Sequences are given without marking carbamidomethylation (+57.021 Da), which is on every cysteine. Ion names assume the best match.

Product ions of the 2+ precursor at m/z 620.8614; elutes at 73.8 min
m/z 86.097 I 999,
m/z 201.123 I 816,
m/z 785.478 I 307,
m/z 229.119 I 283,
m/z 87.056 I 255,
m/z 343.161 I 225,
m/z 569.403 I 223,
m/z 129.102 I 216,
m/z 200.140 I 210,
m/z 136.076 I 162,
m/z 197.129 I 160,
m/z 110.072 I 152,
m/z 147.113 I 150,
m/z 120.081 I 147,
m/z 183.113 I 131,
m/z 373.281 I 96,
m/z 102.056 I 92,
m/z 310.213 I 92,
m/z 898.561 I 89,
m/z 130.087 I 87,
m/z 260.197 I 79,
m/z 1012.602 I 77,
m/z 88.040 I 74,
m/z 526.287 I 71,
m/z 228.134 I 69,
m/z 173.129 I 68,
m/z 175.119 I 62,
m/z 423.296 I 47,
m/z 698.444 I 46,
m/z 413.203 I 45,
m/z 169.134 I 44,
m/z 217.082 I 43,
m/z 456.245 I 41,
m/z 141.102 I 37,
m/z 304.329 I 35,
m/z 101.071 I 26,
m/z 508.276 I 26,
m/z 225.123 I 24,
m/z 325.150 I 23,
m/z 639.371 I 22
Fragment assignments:
147.113  y1
260.197  y2
373.281  y3
569.403  y5
698.444  y6
785.478  y7
898.561  y8
1012.602  y9
229.119  b2
343.161  b3
456.245  b4
129.102  y1-H2O
130.087  y1-NH3
325.150  b3-H2O
88.040  a1
201.123  a2
169.134  int. PV-CO
197.129  int. PV
200.140  int. LN-CO
217.082  int. SE
228.134  int. LN
310.213  int. PVL
413.203  int. SEPV
423.296  int. PVLI
86.097  imm. L/I
87.056  imm. N
102.056  imm. E
Top candidate: DLNISEPVLIK (almost certain)
Chemical formula: C56H97N13O18
Calculated monoisotopic mass: 1239.7075 Da
Precursor error: +0.6 ppm
Share of listed intensity explained: 84%
Bonds covered: 8 of 10
Precursor neutral mass: 1239.708 Da
Order taken from the database: D1-L2, P7-V8

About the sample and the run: The digest was prepared with trypsin. The data come from Q Exactive.